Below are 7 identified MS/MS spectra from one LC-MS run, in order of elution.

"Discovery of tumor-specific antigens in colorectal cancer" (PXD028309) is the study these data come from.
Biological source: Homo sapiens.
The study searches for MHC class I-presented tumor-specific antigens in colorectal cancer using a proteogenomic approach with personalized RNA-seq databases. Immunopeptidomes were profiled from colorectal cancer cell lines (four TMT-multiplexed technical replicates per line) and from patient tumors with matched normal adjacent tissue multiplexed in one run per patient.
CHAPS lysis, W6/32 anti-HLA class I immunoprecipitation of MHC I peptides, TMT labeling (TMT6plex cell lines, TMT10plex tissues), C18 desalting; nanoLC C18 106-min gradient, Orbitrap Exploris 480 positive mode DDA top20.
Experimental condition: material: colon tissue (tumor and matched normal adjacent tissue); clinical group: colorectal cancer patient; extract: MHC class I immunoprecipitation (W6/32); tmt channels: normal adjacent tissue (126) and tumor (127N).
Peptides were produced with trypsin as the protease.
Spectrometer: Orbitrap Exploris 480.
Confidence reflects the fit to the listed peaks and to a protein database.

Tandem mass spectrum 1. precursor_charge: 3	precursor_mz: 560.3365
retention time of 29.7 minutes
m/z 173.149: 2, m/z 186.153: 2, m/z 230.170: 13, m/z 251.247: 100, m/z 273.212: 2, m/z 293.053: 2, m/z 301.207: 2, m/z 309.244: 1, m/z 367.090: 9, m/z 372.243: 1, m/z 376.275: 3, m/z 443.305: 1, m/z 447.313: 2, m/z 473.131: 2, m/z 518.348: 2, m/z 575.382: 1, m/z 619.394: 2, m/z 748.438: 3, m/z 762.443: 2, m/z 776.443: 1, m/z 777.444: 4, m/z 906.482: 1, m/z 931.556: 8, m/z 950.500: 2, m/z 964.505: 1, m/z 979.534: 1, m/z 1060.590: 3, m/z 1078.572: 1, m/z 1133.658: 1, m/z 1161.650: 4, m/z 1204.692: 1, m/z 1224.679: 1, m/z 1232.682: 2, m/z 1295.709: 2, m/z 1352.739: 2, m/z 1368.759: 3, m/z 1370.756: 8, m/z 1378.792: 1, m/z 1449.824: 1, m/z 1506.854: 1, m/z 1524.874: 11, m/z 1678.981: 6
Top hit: [TMT6plex]-AAK[TMT6plex]SDETAAK[TMT6plex]
Assignment confidence: secure, 99%
Chemical formula: C64[13C]12H130N15[15N]3O23
From protein: Heat shock protein beta-1 (HSPB1, P04792)
Protein's organism: Homo sapiens
Measured neutral mass: 1677.988 Da
Peak labels:
m/z 173.149: 2 <none>, m/z 186.153: 2 <none>, m/z 230.170: 13 <intact tag>, m/z 251.247: 100 <none>, m/z 273.212: 2 <a(1)>, m/z 293.053: 2 <none>, m/z 301.207: 2 <b(1)>, m/z 309.244: 1 <none>, m/z 367.090: 9 <none>, m/z 372.243: 1 <b(2)>, m/z 376.275: 3 <y(1)>, m/z 443.305: 1 <none>, m/z 447.313: 2 <y(2)>, m/z 473.131: 2 <none>, m/z 518.348: 2 <y(3)>, m/z 575.382: 1 <none>, m/z 619.394: 2 <y(4)>, m/z 748.438: 3 <y(5)>, m/z 762.443: 2 <none>, m/z 776.443: 1 <none>, m/z 777.444: 4 <none>, m/z 906.482: 1 <none>, m/z 931.556: 8 <b(5)>, m/z 950.500: 2 <y(7)>, m/z 964.505: 1 <none>, m/z 979.534: 1 <none>, m/z 1060.590: 3 <b(6)>, m/z 1078.572: 1 <none>, m/z 1133.658: 1 <a(7)>, m/z 1161.650: 4 <b(7)>, m/z 1204.692: 1 <a(8)>, m/z 1224.679: 1 <none>, m/z 1232.682: 2 <b(8)>, m/z 1295.709: 2 <none>, m/z 1352.739: 2 <none>, m/z 1368.759: 3 <none>, m/z 1370.756: 8 <none>, m/z 1378.792: 1 <y(9)>, m/z 1449.824: 1 <none>, m/z 1506.854: 1 <none>, m/z 1524.874: 11 <none>, m/z 1678.981: 6 <p>

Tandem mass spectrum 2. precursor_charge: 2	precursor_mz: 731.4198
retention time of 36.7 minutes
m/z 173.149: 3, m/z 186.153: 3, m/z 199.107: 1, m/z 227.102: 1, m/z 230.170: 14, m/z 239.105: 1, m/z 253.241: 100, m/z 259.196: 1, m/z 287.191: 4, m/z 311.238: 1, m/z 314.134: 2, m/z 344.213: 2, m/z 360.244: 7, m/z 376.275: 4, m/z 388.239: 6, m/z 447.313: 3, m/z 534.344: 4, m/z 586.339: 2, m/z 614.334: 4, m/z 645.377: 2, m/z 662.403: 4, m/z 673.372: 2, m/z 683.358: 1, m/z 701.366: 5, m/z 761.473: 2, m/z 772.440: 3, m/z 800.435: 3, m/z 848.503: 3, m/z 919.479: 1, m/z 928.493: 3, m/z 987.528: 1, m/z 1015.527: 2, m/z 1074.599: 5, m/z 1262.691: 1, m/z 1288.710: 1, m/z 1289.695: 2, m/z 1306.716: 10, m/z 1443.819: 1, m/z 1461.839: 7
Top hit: [TMT6plex]-GTPESVQSAK[TMT6plex]
Assignment confidence: secure, 99%
Chemical formula: C57[13C]8H110N14[15N]2O21
From protein: Far upstream element-binding protein 1 (FUBP1, Q96AE4)
Protein's organism: Homo sapiens
Measured neutral mass: 1460.825 Da
Peak labels:
m/z 173.149: 3 <none>, m/z 186.153: 3 <none>, m/z 199.107: 1 <none>, m/z 227.102: 1 <none>, m/z 230.170: 14 <intact tag>, m/z 239.105: 1 <none>, m/z 253.241: 100 <none>, m/z 259.196: 1 <a(1)>, m/z 287.191: 4 <b(1)>, m/z 311.238: 1 <none>, m/z 314.134: 2 <int(PES)>, m/z 344.213: 2 <none>, m/z 360.244: 7 <a(2)>, m/z 376.275: 4 <y(1)>, m/z 388.239: 6 <b(2)>, m/z 447.313: 3 <y(2)>, m/z 534.344: 4 <y(3)>, m/z 586.339: 2 <a(4)>, m/z 614.334: 4 <b(4)>, m/z 645.377: 2 <y(4)-NH3>, m/z 662.403: 4 <y(4)>, m/z 673.372: 2 <a(5)>, m/z 683.358: 1 <b(5)-H2O>, m/z 701.366: 5 <b(5)>, m/z 761.473: 2 <y(5)>, m/z 772.440: 3 <a(6)>, m/z 800.435: 3 <b(6)>, m/z 848.503: 3 <y(6)>, m/z 919.479: 1 <none>, m/z 928.493: 3 <b(7)>, m/z 987.528: 1 <a(8)>, m/z 1015.527: 2 <b(8)>, m/z 1074.599: 5 <y(8)>, m/z 1262.691: 1 <none>, m/z 1288.710: 1 <none>, m/z 1289.695: 2 <none>, m/z 1306.716: 10 <none>, m/z 1443.819: 1 <none>, m/z 1461.839: 7 <p>

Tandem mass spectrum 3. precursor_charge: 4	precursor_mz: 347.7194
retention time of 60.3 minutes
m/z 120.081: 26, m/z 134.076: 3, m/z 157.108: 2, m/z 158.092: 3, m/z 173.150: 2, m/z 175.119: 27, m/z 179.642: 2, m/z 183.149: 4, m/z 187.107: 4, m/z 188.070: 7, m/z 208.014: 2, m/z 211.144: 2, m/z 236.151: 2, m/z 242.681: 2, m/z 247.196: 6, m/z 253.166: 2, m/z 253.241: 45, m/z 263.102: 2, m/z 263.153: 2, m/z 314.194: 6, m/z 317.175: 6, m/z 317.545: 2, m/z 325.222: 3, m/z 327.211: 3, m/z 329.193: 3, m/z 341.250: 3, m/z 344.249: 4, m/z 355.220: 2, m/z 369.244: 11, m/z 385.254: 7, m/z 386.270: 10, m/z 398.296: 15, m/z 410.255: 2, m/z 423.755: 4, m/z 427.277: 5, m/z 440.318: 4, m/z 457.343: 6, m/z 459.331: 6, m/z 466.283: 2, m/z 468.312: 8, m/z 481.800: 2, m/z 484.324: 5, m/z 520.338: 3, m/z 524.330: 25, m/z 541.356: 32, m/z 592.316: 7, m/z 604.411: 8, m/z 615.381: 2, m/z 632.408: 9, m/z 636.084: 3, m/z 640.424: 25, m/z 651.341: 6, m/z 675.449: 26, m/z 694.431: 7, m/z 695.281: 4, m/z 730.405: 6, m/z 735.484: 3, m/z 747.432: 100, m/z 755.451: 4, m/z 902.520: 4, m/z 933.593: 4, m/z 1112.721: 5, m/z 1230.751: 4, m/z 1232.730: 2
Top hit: [TMT6plex]-RVFDVPIRR isolated at M+1
Assignment confidence: secure, 99%
Chemical formula: C60[13C]4H108N19[15N]O14
From protein: F-box only protein 3 (FBXO3, Q9UK99)
Protein's organism: Homo sapiens
Measured neutral mass: 1386.848 Da (M+1 peak)
Peak labels:
m/z 120.081: 26 <imm F>, m/z 134.076: 3 <none>, m/z 157.108: 2 <y(1)-H2O>, m/z 158.092: 3 <y(1)-NH3>, m/z 173.150: 2 <none>, m/z 175.119: 27 <y(1)>, m/z 179.642: 2 <none>, m/z 183.149: 4 <int(PI-CO)>, m/z 187.107: 4 <none>, m/z 188.070: 7 <none>, m/z 208.014: 2 <none>, m/z 211.144: 2 <int(PI)>, m/z 236.151: 2 <none>, m/z 242.681: 2 <none>, m/z 247.196: 6 <none>, m/z 253.166: 2 <none>, m/z 253.241: 45 <none>, m/z 263.102: 2 <int(FD)>, m/z 263.153: 2 <none>, m/z 314.194: 6 <y(2)-NH3>, m/z 317.175: 6 <none>, m/z 317.545: 2 <none>, m/z 325.222: 3 <none>, m/z 327.211: 3 <none>, m/z 329.193: 3 <none>, m/z 341.250: 3 <none>, m/z 344.249: 4 <none>, m/z 355.220: 2 <none>, m/z 369.244: 11 <none>, m/z 385.254: 7 <none>, m/z 386.270: 10 <b(1)>, m/z 398.296: 15 <none>, m/z 410.255: 2 <none>, m/z 423.755: 4 <b(5)^2>, m/z 427.277: 5 <y(3)-NH3>, m/z 440.318: 4 <none>, m/z 457.343: 6 <a(2)>, m/z 459.331: 6 <none>, m/z 466.283: 2 <none>, m/z 468.312: 8 <b(2)-NH3>, m/z 481.800: 2 <none>, m/z 484.324: 5 <none>, m/z 520.338: 3 <none>, m/z 524.330: 25 <y(4)-NH3>, m/z 541.356: 32 <y(4)>, m/z 592.316: 7 <none>, m/z 604.411: 8 <a(3)>, m/z 615.381: 2 <b(3)-NH3>, m/z 632.408: 9 <b(3)>, m/z 636.084: 3 <none>, m/z 640.424: 25 <y(5)>, m/z 651.341: 6 <none>, m/z 675.449: 26 <none>, m/z 694.431: 7 <none>, m/z 695.281: 4 <none>, m/z 730.405: 6 <b(4)-NH3>, m/z 735.484: 3 <none>, m/z 747.432: 100 <b(4)>, m/z 755.451: 4 <y(6)>, m/z 902.520: 4 <y(7)>, m/z 933.593: 4 <none>, m/z 1112.721: 5 <none>, m/z 1230.751: 4 <none>, m/z 1232.730: 2 <none>

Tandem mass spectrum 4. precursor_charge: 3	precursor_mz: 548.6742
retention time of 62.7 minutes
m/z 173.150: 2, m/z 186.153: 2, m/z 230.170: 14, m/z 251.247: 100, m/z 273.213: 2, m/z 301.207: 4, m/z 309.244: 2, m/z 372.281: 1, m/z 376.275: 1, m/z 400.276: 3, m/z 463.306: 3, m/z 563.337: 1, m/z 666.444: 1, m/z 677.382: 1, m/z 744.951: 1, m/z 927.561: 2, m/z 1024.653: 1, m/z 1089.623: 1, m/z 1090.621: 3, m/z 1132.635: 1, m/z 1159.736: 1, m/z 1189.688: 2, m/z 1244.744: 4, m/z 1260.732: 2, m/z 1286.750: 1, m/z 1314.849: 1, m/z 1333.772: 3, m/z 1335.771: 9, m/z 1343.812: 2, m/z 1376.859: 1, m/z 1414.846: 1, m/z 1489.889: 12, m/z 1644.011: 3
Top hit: [TMT6plex]-AVYGGFK[TMT6plex]SK[TMT6plex]
Assignment confidence: probable, 90%
Chemical formula: C69[13C]12H129N14[15N]3O18
From protein: All-trans-retinol dehydrogenase [NAD(+)] ADH1B (ADH1B, P00325)
Protein's organism: Homo sapiens
Measured neutral mass: 1643.001 Da
Peak labels:
m/z 173.150: 2 <none>, m/z 186.153: 2 <none>, m/z 230.170: 14 <intact tag>, m/z 251.247: 100 <none>, m/z 273.213: 2 <a(1)>, m/z 301.207: 4 <b(1)>, m/z 309.244: 2 <none>, m/z 372.281: 1 <a(2)>, m/z 376.275: 1 <y(1)>, m/z 400.276: 3 <b(2)>, m/z 463.306: 3 <y(2)>, m/z 563.337: 1 <b(3)>, m/z 666.444: 1 <none>, m/z 677.382: 1 <b(5)>, m/z 744.951: 1 <none>, m/z 927.561: 2 <none>, m/z 1024.653: 1 <y(5)>, m/z 1089.623: 1 <none>, m/z 1090.621: 3 <none>, m/z 1132.635: 1 <none>, m/z 1159.736: 1 <none>, m/z 1189.688: 2 <none>, m/z 1244.744: 4 <y(7)>, m/z 1260.732: 2 <none>, m/z 1286.750: 1 <none>, m/z 1314.849: 1 <none>, m/z 1333.772: 3 <none>, m/z 1335.771: 9 <none>, m/z 1343.812: 2 <y(8)>, m/z 1376.859: 1 <none>, m/z 1414.846: 1 <none>, m/z 1489.889: 12 <none>, m/z 1644.011: 3 <p>

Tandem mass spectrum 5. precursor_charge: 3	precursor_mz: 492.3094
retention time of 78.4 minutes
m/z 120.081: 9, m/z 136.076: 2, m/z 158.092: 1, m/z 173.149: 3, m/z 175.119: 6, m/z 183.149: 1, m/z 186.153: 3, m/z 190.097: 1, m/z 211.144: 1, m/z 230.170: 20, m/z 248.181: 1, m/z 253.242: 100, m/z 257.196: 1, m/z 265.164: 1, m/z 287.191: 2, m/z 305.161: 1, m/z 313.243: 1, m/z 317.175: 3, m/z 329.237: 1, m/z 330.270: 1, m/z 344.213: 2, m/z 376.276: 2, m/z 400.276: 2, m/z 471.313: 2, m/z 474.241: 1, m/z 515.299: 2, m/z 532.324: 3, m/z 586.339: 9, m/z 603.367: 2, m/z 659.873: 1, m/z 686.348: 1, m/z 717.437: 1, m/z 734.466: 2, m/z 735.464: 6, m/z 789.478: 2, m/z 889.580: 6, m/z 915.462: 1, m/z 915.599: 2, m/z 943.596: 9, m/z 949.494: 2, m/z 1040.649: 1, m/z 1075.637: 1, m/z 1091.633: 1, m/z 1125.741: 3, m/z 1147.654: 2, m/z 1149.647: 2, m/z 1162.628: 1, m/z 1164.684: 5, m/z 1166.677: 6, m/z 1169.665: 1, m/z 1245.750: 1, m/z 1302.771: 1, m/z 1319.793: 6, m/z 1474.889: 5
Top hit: [TMT6plex]-GLADK[TMT6plex]PLFR
Assignment confidence: secure, 99%
Chemical formula: C63[13C]8H117N15[15N]2O16
From protein: Multiple PDZ domain protein (MPDZ, O75970)
Protein's organism: Homo sapiens
Measured neutral mass: 1473.906 Da
Peak labels:
m/z 120.081: 9 <imm F>, m/z 136.076: 2 <none>, m/z 158.092: 1 <y(1)-NH3>, m/z 173.149: 3 <none>, m/z 175.119: 6 <y(1)>, m/z 183.149: 1 <none>, m/z 186.153: 3 <none>, m/z 190.097: 1 <none>, m/z 211.144: 1 <none>, m/z 230.170: 20 <intact tag>, m/z 248.181: 1 <none>, m/z 253.242: 100 <none>, m/z 257.196: 1 <none>, m/z 265.164: 1 <none>, m/z 287.191: 2 <b(1)>, m/z 305.161: 1 <y(2)-NH3>, m/z 313.243: 1 <none>, m/z 317.175: 3 <none>, m/z 329.237: 1 <none>, m/z 330.270: 1 <none>, m/z 344.213: 2 <none>, m/z 376.276: 2 <none>, m/z 400.276: 2 <b(2)>, m/z 471.313: 2 <b(3)>, m/z 474.241: 1 <none>, m/z 515.299: 2 <y(4)-NH3>, m/z 532.324: 3 <y(4)>, m/z 586.339: 9 <b(4)>, m/z 603.367: 2 <none>, m/z 659.873: 1 <none>, m/z 686.348: 1 <none>, m/z 717.437: 1 <none>, m/z 734.466: 2 <none>, m/z 735.464: 6 <none>, m/z 789.478: 2 <none>, m/z 889.580: 6 <y(5)>, m/z 915.462: 1 <none>, m/z 915.599: 2 <a(5)>, m/z 943.596: 9 <b(5)>, m/z 949.494: 2 <none>, m/z 1040.649: 1 <b(6)>, m/z 1075.637: 1 <y(7)>, m/z 1091.633: 1 <none>, m/z 1125.741: 3 <none>, m/z 1147.654: 2 <none>, m/z 1149.647: 2 <none>, m/z 1162.628: 1 <none>, m/z 1164.684: 5 <none>, m/z 1166.677: 6 <none>, m/z 1169.665: 1 <none>, m/z 1245.750: 1 <none>, m/z 1302.771: 1 <none>, m/z 1319.793: 6 <none>, m/z 1474.889: 5 <none>

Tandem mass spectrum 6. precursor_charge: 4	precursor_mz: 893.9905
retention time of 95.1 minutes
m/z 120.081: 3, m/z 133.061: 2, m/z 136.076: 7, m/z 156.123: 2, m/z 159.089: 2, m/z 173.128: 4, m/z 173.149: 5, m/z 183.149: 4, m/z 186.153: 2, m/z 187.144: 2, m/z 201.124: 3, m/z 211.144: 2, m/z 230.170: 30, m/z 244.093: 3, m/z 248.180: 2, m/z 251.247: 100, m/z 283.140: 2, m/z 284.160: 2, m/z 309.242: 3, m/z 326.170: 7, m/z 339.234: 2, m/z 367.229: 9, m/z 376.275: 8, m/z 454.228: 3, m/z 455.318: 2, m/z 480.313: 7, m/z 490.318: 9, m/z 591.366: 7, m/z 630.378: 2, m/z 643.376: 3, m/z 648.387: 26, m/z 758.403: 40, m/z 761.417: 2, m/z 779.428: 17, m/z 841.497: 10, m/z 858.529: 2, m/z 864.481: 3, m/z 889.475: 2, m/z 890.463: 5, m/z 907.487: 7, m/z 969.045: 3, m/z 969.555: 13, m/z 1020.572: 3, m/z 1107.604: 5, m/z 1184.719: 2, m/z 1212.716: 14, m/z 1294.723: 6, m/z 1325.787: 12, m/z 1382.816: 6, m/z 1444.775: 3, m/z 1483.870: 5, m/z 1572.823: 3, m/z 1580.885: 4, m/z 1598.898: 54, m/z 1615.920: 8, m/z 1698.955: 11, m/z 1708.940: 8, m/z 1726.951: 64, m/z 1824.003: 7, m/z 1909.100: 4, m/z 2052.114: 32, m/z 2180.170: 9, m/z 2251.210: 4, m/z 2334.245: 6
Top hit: [TMT6plex]-HLYDPK[TMT6plex]LGTDQPLDQATISLQMGTNK[TMT6plex] isolated at M+1
Assignment confidence: secure, 99%
Chemical formula: C149[13C]12H262N37[15N]3O48S
From protein: Calponin-1 (CNN1, P51911)
Protein's organism: Homo sapiens
Measured neutral mass: 3571.933 Da (M+1 peak)
Peak labels:
m/z 120.081: 3 <none>, m/z 133.061: 2 <none>, m/z 136.076: 7 <imm Y>, m/z 156.123: 2 <none>, m/z 159.089: 2 <none>, m/z 173.128: 4 <int(IS-CO)>, m/z 173.149: 5 <none>, m/z 183.149: 4 <int(PL-CO)>, m/z 186.153: 2 <none>, m/z 187.144: 2 <none>, m/z 201.124: 3 <int(IS)>, m/z 211.144: 2 <int(PL)>, m/z 230.170: 30 <intact tag>, m/z 244.093: 3 <int(DQ)>, m/z 248.180: 2 <none>, m/z 251.247: 100 <none>, m/z 283.140: 2 <none>, m/z 284.160: 2 <none>, m/z 309.242: 3 <none>, m/z 326.170: 7 <int(PLD)>, m/z 339.234: 2 <a(1)>, m/z 367.229: 9 <b(1)>, m/z 376.275: 8 <y(1)>, m/z 454.228: 3 <int(DQPL)>, m/z 455.318: 2 <int(PK[TMT6plex])>, m/z 480.313: 7 <b(2)>, m/z 490.318: 9 <y(2)>, m/z 591.366: 7 <y(3)>, m/z 630.378: 2 <y(4)-H2O>, m/z 643.376: 3 <b(3)>, m/z 648.387: 26 <y(4)>, m/z 758.403: 40 <b(4)>, m/z 761.417: 2 <y(5)-H2O>, m/z 779.428: 17 <y(5)>, m/z 841.497: 10 <int(PK[TMT6plex]LGTD)>, m/z 858.529: 2 <none>, m/z 864.481: 3 <none>, m/z 889.475: 2 <p-NH3^4>, m/z 890.463: 5 <y(6)-NH3>, m/z 907.487: 7 <y(6)>, m/z 969.045: 3 <b(13)^2>, m/z 969.555: 13 <b(13)^2 isotope>, m/z 1020.572: 3 <y(7)>, m/z 1107.604: 5 <y(8)>, m/z 1184.719: 2 <a(6)>, m/z 1212.716: 14 <b(6)>, m/z 1294.723: 6 <none>, m/z 1325.787: 12 <b(7)>, m/z 1382.816: 6 <b(8)>, m/z 1444.775: 3 <none>, m/z 1483.870: 5 <b(9)>, m/z 1572.823: 3 <none>, m/z 1580.885: 4 <b(10)-H2O>, m/z 1598.898: 54 <b(10)>, m/z 1615.920: 8 <none>, m/z 1698.955: 11 <a(11)>, m/z 1708.940: 8 <b(11)-H2O>, m/z 1726.951: 64 <b(11)>, m/z 1824.003: 7 <b(12)>, m/z 1909.100: 4 <none>, m/z 2052.114: 32 <b(14)>, m/z 2180.170: 9 <b(15)>, m/z 2251.210: 4 <b(16)>, m/z 2334.245: 6 <b(17)-H2O>

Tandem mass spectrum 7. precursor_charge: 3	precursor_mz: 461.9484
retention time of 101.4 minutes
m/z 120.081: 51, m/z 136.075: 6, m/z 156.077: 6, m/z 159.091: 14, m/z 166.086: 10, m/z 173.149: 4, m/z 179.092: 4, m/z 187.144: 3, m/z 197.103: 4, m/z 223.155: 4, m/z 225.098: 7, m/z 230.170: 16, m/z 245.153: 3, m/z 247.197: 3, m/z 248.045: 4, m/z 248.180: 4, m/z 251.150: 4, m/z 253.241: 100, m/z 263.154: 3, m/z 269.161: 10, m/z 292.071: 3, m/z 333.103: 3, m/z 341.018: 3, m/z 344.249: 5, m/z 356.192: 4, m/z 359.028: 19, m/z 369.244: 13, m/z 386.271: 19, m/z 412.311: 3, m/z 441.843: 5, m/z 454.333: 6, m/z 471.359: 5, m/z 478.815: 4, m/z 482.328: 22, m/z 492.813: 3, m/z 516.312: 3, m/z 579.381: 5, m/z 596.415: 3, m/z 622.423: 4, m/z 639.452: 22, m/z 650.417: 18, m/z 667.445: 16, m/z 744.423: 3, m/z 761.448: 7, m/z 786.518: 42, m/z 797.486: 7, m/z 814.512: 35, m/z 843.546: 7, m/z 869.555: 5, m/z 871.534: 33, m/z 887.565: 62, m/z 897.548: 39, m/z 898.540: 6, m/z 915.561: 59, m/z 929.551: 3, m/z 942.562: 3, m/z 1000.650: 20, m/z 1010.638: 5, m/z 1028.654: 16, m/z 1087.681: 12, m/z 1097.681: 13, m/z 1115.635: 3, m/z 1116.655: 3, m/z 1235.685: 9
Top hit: [TMT6plex]-RLPAFTLSHL
Assignment confidence: secure, 99%
Chemical formula: C62[13C]4H107N16[15N]O15
From protein: BOS complex subunit NCLN (NCLN, Q969V3)
Protein's organism: Homo sapiens
Measured neutral mass: 1382.823 Da
Peak labels:
m/z 120.081: 51 <imm F>, m/z 136.075: 6 <none>, m/z 156.077: 6 <none>, m/z 159.091: 14 <none>, m/z 166.086: 10 <none>, m/z 173.149: 4 <none>, m/z 179.092: 4 <none>, m/z 187.144: 3 <none>, m/z 197.103: 4 <none>, m/z 223.155: 4 <none>, m/z 225.098: 7 <none>, m/z 230.170: 16 <intact tag>, m/z 245.153: 3 <none>, m/z 247.197: 3 <none>, m/z 248.045: 4 <none>, m/z 248.180: 4 <none>, m/z 251.150: 4 <y(2)-H2O>, m/z 253.241: 100 <none>, m/z 263.154: 3 <none>, m/z 269.161: 10 <y(2)>, m/z 292.071: 3 <none>, m/z 333.103: 3 <none>, m/z 341.018: 3 <none>, m/z 344.249: 5 <none>, m/z 356.192: 4 <y(3)>, m/z 359.028: 19 <none>, m/z 369.244: 13 <none>, m/z 386.271: 19 <b(1)>, m/z 412.311: 3 <none>, m/z 441.843: 5 <none>, m/z 454.333: 6 <none>, m/z 471.359: 5 <a(2)>, m/z 478.815: 4 <none>, m/z 482.328: 22 <b(2)-NH3>, m/z 492.813: 3 <none>, m/z 516.312: 3 <none>, m/z 579.381: 5 <b(3)-NH3>, m/z 596.415: 3 <none>, m/z 622.423: 4 <none>, m/z 639.452: 22 <a(4)>, m/z 650.417: 18 <b(4)-NH3>, m/z 667.445: 16 <b(4)>, m/z 744.423: 3 <none>, m/z 761.448: 7 <none>, m/z 786.518: 42 <a(5)>, m/z 797.486: 7 <b(5)-NH3>, m/z 814.512: 35 <b(5)>, m/z 843.546: 7 <none>, m/z 869.555: 5 <none>, m/z 871.534: 33 <none>, m/z 887.565: 62 <a(6)>, m/z 897.548: 39 <b(6)-H2O>, m/z 898.540: 6 <b(6)-NH3>, m/z 915.561: 59 <b(6)>, m/z 929.551: 3 <none>, m/z 942.562: 3 <none>, m/z 1000.650: 20 <a(7)>, m/z 1010.638: 5 <b(7)-H2O>, m/z 1028.654: 16 <b(7)>, m/z 1087.681: 12 <none>, m/z 1097.681: 13 <none>, m/z 1115.635: 3 <none>, m/z 1116.655: 3 <none>, m/z 1235.685: 9 <none>